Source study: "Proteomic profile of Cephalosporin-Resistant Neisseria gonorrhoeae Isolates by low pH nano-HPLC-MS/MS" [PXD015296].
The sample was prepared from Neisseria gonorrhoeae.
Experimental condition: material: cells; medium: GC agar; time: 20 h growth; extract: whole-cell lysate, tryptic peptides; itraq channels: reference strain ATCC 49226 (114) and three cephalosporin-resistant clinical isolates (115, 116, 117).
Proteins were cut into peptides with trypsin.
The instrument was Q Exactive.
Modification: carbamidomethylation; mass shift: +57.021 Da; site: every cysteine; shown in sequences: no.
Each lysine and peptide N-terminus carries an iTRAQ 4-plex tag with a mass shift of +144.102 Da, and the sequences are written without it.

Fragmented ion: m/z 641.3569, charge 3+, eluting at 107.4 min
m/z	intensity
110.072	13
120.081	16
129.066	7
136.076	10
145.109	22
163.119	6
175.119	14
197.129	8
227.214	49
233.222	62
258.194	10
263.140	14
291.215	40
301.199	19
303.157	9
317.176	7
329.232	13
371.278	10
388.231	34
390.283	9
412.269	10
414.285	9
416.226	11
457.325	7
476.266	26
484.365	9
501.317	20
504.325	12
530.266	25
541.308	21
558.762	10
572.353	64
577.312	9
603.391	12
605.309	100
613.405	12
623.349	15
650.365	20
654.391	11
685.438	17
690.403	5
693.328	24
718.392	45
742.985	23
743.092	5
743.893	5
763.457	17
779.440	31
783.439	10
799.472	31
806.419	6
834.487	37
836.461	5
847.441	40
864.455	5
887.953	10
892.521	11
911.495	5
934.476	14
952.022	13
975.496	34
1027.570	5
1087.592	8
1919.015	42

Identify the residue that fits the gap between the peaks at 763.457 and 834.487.
Observed difference: 71.030. Matching residue: alanine (A). Residue mass: 71.037.

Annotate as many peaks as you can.
120.081 -> imm(F); 145.109 -> intact tag; 258.194 -> b1; 263.140 -> y2; 317.176 -> y4-NH3++; 329.232 -> b2; 412.269 -> b3-CH4SO; 457.325 -> int ALK; 476.266 -> b3; 501.317 -> int LKD; 541.308 -> b4-CH4SO; 572.353 -> int ALKD; 577.312 -> a4; 605.309 -> b4; 650.365 -> y4; 690.403 -> a5; 718.392 -> b5; 763.457 -> y5; 783.439 -> b6-CH4SO; 834.487 -> y6; 847.441 -> b6; 911.495 -> b7-CH4SO; 975.496 -> b7

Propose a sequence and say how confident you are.
LAM[+15.9949]ELEQIALKDPF (almost certain, 99%)